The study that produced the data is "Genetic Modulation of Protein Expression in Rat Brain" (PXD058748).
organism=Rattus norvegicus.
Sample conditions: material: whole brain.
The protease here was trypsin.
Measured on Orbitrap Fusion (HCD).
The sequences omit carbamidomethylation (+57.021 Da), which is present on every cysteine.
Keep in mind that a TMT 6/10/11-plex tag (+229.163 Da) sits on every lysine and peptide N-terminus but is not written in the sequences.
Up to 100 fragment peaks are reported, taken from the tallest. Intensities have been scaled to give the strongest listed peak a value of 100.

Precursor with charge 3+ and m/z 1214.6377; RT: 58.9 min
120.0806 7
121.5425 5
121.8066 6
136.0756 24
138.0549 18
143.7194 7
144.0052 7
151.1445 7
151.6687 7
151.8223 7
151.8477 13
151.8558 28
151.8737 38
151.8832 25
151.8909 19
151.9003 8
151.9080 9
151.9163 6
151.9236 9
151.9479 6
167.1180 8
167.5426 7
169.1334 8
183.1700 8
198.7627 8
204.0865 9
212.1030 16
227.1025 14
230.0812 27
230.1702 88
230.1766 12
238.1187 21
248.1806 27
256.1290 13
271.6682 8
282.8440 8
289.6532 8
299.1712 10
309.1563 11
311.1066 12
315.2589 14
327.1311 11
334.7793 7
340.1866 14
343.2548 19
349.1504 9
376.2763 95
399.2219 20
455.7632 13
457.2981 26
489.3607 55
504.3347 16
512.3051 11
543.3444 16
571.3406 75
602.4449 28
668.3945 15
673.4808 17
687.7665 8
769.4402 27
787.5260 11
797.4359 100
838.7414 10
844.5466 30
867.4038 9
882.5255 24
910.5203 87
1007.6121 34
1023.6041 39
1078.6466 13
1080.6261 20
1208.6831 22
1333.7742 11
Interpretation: INNPELLGQYM[Oxidation]IDAGTEFGPGTAYGNALIK
Estimated confidence: almost certain
Modifications: oxidation on M11
Intensity explained: 68%
Cleavages seen: 19 of 29
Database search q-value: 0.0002
Measured neutral mass: 3640.891 Da
Order taken from the database: Y10-E17, F18-G19, P20-T22
Fragment ions: immonium F = 120.0806 | immonium Y = 136.0756 | NP internal = 212.1030 | PE internal = 227.1025 | cleaved tag = 230.1702 | PGT-H2O internal = 238.1187 | PGT internal = 256.1290 | LGQ internal = 299.1712 | YM[Oxidation] internal = 311.1066 | a1 = 315.2589 | PEL internal = 340.1866 | b1 = 343.2548 | GQY internal = 349.1504 | y1 = 376.2763 | b2 = 457.2981 | y2 = 489.3607 | a3 = 543.3444 | b3 = 571.3406 | y3 = 602.4449 | b4 = 668.3945 | y4 = 673.4808 | y13++ = 769.4402 | y5 = 787.5260 | b5 = 797.4359 | y6 = 844.5466 | a6 = 882.5255 | b6 = 910.5203 | y7 = 1007.6121 | b7 = 1023.6041 | y8 = 1078.6466 | b8 = 1080.6261 | b9 = 1208.6831 | y11 = 1333.7742